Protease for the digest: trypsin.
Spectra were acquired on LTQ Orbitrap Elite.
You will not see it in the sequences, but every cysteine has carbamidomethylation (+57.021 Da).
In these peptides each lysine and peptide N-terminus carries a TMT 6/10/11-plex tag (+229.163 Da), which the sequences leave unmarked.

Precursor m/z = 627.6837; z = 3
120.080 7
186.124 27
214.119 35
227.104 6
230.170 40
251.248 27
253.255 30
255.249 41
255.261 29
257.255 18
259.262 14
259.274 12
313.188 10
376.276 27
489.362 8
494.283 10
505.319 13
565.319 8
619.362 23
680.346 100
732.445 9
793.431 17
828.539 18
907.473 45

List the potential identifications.
YTADINLELNEK (firm)

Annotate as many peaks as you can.
376.276 y1, 505.319 y2, 619.362 y3, 732.445 y4, 494.283 b2, 565.319 b3, 680.346 b4, 793.431 b5, 907.473 b6, 230.170 intact tag

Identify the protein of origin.
Vitellogenin domain-containing protein (MGAL_10B068583, A0A8B6DJL7), residues 1022 to 1033.

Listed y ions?
y1, y2, y3 and y4.

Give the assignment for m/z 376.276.
m/z 376.276 corresponds to y1, i.e. the last residue (K), charge 1+.